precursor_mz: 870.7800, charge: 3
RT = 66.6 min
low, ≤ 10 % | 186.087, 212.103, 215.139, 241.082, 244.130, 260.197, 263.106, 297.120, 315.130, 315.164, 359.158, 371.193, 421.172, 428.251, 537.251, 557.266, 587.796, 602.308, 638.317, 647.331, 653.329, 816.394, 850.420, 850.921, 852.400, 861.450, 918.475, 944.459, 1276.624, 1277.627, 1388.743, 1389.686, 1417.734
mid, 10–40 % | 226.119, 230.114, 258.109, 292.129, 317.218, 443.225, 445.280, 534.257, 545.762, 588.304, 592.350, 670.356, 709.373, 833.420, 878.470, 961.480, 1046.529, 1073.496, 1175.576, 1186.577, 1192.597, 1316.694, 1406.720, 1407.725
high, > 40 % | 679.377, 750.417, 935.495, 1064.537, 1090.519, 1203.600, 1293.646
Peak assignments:
260.197,y2+ +LK
317.218,y3+ +G
445.280,y4+ +Q
592.350,y5+ +F
679.377,y6+ +S
750.417,y7+ +A
878.470,y8+ +Q
935.495,y9+ +G
1064.537,y10+ +E
1192.597,y11+ +Q
1293.646,y12+ +T
647.331,y12++
1406.720,y13+ +L
244.130,b2+ +DK
315.164,b3+ +A
443.225,b4+ +Q
557.266,b5+ +N
670.356,b6+ +L
833.420,b7+ +Y
961.480,b8+ +Q
1090.519,b9+ +E
545.762,b9++
1203.600,b10+ +L
602.308,b10++
1316.694,b11+ +L
1417.734,b12+ +T
709.373,b12++
1175.576,b21++
428.251,y4-NH3+
861.450,y8-NH3+
918.475,y9-NH3+
1046.529,y10-H2O+
587.796,y11-H2O++
1276.624,y12-NH3+
638.317,y12-H2O++
1388.743,y13-H2O+
1389.686,y13-NH3+
226.119,b2-H2O+
653.329,b6-NH3+
816.394,b7-NH3+
944.459,b8-NH3+
1073.496,b9-NH3+
537.251,b9-NH3++
1186.577,b10-NH3+
186.087,int(GQ)
212.103,int(TQ-H2O)
215.139,int(LT)
230.114,int(TQ)
258.109,int(QE)
292.129,int(YQ)
297.120,int(QEG-H2O)
315.130,int(QEG)
359.158,int(TQE)
371.193,int(QEL)
421.172,int(YQE)
534.257,int(LYQE)
1277.627,y12-NH3+ iso1
1407.725,y13+ iso1
Rank 1: DKAQNLYQELLTQEGQASFQGLK at M+1
Posterior probability: 0.90
Alternatives: nothing close
Elemental formula: C114H181N31O39
Calculated mass: 2608.3133 Da
Share of listed intensity explained: 96%
Backbone bonds with an ion: 20 of 22
Source protein: Apolipoprotein B-100 (APOB, P04114)
Residues: 4146-4168
Taxon: Homo sapiens
Precursor neutral mass: 2609.318 Da (M+1 peak)
Order not fixed by the main ion series: D1-K2, L22-K23

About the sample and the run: Sampled organism(s): Homo sapiens. Sample details: material: serum antibodies; extract: desmoglein affinity-purified (bound) fraction; method: LC-MS/MS, Q Exactive Plus. The proteins had been digested by trypsin. Fragmentation was done with HCD.